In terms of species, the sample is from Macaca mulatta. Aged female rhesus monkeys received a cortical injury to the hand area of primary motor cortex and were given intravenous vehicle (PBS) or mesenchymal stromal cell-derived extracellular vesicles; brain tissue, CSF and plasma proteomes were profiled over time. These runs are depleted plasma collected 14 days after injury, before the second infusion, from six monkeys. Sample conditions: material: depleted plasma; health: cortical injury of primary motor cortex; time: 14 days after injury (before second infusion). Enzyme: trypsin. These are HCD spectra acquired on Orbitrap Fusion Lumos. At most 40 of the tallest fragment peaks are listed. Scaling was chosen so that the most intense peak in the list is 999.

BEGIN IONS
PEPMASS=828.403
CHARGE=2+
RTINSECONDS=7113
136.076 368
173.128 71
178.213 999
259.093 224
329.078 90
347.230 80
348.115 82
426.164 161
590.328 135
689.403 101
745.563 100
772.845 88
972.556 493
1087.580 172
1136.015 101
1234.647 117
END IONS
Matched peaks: imm Y (136.076); b2 (259.093); y3 (347.230); internal YFD (426.164); y5 (590.328); y6 (689.403); y9 (972.556); y10 (1087.580); y11 (1234.647)
Candidate peptides:
  EEYFDPSVVGWTVK [0.99]
PTMs: none | Calculated mass: 1654.7879 Da | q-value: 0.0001 | Order not shown by the fragments: P6-V8, G10-W11, T12-K14